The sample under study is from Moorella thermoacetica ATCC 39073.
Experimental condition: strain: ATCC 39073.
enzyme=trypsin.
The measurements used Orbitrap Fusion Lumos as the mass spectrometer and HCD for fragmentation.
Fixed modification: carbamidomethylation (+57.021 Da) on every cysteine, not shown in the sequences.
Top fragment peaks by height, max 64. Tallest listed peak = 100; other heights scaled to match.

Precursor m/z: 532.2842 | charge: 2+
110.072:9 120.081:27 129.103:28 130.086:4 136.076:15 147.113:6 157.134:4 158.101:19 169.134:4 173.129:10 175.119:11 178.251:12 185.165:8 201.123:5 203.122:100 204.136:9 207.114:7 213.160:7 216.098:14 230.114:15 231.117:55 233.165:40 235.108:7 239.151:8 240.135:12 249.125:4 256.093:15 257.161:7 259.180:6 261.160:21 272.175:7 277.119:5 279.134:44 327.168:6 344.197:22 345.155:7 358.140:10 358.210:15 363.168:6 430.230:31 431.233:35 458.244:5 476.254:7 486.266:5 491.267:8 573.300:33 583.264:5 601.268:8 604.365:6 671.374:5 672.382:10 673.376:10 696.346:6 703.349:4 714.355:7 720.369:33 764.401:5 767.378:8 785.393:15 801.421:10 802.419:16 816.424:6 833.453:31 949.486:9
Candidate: MVLFSQKPN (very strong, 99%)
Chemical formula: C48H78N12O13S; Error: +0.6 ppm; Backbone bonds with an ion: 6 of 8; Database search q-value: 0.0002; Precursor neutral mass: 1062.554 Da; Order not shown by the fragments: M1-V2, P8-N9
Peak labels: 120.081 (imm F); 203.122 (a2); 230.114 (y2); 231.117 (b2); 344.197 (b3); 345.155 (internal-FSQ-H2O); 358.210 (y3); 363.168 (internal-FSQ); 476.254 (internal-LFSQ); 486.266 (y4); 491.267 (b4); 573.300 (y5); 703.349 (y6-NH3); 720.369 (y6); 816.424 (y7-NH3); 833.453 (y7)